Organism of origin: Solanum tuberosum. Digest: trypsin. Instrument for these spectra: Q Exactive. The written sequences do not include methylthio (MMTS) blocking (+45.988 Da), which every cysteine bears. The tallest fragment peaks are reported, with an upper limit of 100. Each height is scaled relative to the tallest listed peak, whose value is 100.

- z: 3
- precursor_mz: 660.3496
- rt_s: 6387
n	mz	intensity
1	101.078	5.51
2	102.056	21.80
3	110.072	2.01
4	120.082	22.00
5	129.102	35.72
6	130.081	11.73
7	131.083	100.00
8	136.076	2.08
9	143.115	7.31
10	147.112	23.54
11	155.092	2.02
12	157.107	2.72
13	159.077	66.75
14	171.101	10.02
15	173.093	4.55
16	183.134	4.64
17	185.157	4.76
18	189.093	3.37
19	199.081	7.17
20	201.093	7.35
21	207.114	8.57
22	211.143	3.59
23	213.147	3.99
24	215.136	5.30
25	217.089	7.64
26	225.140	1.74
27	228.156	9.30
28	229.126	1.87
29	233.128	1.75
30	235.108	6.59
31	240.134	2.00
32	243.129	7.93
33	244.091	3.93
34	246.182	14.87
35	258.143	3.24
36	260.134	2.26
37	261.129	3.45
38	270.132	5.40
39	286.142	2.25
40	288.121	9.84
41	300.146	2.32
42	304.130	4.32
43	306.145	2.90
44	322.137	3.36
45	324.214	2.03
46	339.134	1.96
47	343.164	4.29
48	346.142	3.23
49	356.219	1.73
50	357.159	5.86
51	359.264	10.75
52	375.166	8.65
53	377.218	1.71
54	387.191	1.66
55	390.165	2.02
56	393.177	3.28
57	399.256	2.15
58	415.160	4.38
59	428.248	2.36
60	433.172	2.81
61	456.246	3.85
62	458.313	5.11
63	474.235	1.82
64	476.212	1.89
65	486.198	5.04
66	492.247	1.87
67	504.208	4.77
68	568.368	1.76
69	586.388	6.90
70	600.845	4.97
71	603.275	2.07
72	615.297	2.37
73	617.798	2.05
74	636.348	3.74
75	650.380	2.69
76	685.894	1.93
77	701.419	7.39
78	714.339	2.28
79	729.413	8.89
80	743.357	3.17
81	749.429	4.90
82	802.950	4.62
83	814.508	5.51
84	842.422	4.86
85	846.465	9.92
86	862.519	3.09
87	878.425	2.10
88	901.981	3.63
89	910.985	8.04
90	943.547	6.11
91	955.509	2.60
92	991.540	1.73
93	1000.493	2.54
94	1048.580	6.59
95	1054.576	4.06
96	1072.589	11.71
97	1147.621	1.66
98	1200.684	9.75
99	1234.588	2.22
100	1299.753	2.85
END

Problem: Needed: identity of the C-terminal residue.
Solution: Lysine, K.

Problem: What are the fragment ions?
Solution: 147.112 -> y1 | 246.182 -> y2 | 359.264 -> y3 | 586.388 -> y5 | 701.419 -> y6 | 814.508 -> y7 | 943.547 -> y8 | 1072.589 -> y9 | 1200.684 -> y10 | 600.845 -> y10²⁺ | 1299.753 -> y11 | 650.380 -> y11²⁺ | 685.894 -> y12²⁺ | 729.413 -> y13²⁺ | 802.950 -> y14²⁺ | 846.465 -> y15²⁺ | 910.985 -> y16²⁺ | 159.077 -> b2 | 288.121 -> b3 | 129.102 -> y1-H2O | 1054.576 -> y9-H2O | 901.981 -> y16-H2O²⁺ | 504.208 -> b5-H2O | 131.083 -> a2 | 207.114 -> int SF-CO | 235.108 -> int SF | 240.134 -> int KE-H2O | 244.091 -> int DQ | 258.143 -> int KE | 306.145 -> int FSA | 343.164 -> int DQV | 387.191 -> int KEE | 393.177 -> int SFSA | 428.248 -> int AVKE | 456.246 -> int LDQV | 102.056 -> E immonium | 120.082 -> F immonium

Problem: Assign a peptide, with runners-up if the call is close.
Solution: SAESFSAVKEELDQVLVK 99%

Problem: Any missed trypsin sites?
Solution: 1 missed, following K9.